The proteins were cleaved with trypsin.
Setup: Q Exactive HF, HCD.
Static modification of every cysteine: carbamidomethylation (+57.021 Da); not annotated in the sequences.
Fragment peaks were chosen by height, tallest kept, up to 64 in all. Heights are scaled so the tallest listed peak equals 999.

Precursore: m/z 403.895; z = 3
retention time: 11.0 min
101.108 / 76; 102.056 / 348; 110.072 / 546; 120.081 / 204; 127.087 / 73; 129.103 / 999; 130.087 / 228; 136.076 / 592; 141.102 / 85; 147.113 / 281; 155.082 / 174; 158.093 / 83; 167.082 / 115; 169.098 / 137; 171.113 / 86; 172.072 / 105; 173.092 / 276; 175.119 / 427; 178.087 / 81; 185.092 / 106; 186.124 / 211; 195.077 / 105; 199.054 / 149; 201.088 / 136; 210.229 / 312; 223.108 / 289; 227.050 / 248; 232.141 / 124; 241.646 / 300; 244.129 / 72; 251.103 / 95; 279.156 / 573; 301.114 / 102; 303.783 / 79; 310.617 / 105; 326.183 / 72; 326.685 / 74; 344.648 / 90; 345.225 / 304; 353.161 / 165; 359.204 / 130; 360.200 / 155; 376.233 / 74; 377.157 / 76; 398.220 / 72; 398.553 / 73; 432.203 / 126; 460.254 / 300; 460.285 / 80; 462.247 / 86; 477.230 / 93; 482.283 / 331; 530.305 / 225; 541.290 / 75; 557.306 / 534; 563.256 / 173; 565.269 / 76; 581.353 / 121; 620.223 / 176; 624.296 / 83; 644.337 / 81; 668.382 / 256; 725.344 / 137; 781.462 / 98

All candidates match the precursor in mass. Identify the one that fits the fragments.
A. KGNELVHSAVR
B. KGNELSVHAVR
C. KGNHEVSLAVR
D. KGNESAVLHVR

The peptide is KGNELSVHAVR (B).

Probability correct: 99%
Peak assignments: 101.108 is a1, 102.056 is Imm-E, 110.072 is Imm-H, 158.093 is y1-NH3, 169.098 is b2-NH3, 175.119 is y1, 186.124 is b2, 241.646 is y4^2+, 301.114 is int. GNE, 326.183 is y6-NH3^2+, 345.225 is y3, 398.220 is p-NH3^3+, 398.553 is p-NH3^3+ isotope, 482.283 is y4, 541.290 is y10^2+, 581.353 is y5, 668.382 is y6, 781.462 is y7